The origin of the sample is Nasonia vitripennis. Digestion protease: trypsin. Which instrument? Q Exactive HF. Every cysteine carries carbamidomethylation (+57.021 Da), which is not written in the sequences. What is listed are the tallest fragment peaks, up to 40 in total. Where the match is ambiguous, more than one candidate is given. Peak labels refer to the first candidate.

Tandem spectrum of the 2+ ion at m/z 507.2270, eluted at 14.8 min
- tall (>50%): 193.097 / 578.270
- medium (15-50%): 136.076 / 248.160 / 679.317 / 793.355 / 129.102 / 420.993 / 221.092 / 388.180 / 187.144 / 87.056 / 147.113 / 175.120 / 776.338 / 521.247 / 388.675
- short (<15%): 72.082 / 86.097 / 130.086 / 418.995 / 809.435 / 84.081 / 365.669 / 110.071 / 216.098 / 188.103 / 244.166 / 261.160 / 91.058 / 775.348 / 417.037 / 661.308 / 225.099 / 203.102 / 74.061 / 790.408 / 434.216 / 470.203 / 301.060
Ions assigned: 175.120 is y1+ +R; 434.216 is y3+ +CV; 521.247 is y4+ +S; 578.270 is y5+ +G; 679.317 is y6+ +T; 793.355 is y7+ +N; 221.092 is b2+ +GY; 661.308 is y6-H2O+; 775.348 is y7-H2O+; 776.338 is y7-NH3+; 388.180 is y7-H2O++; 388.675 is y7-NH3++; 470.203 is y8-NH3++; 193.097 is a2+; 188.103 is NT-CO internal; 216.098 is NT internal; 72.082 is immonium V; 74.061 is immonium T; 87.056 is immonium N; 136.076 is immonium Y
Peptide call: GYNTGSCVR [0.99]
Error: -0.2 ppm | Intensity explained: 64% | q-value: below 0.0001 | Taxon: Nasonia vitripennis | Order not fixed by the main ion series: G1-Y2, C7-V8